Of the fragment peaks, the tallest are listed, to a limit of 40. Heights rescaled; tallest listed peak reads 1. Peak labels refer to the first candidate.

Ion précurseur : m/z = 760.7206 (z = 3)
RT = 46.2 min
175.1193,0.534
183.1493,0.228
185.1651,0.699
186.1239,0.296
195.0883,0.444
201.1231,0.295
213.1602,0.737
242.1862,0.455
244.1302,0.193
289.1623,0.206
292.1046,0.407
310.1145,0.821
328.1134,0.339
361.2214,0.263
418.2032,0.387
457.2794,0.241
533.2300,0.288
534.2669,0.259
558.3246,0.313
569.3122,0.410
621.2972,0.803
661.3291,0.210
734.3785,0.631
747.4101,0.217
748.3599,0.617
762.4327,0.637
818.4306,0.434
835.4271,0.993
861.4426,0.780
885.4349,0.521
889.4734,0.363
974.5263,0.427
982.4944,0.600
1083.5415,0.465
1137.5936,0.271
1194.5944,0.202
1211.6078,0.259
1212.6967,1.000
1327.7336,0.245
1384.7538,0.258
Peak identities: y1 (175.12) | NKIT internal (457.28) | y5 (534.27) | y6 (621.30) | y7 (734.38) | y8 (835.43) | y9 (982.49) | y10 (1083.54) | y12 (1211.61)
Potential peptides:
- ANKITPDELSGATFTISNTGSR	90%
Measured neutral mass: 2279.140 Da; Residues the ladder does not order: A1-S10, G11-A12, N18-S21

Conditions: Organism(s): Streptomyces peucetius subsp. caesius. Digestion enzyme: trypsin. How were the spectra acquired? On Q Exactive HF, using HCD.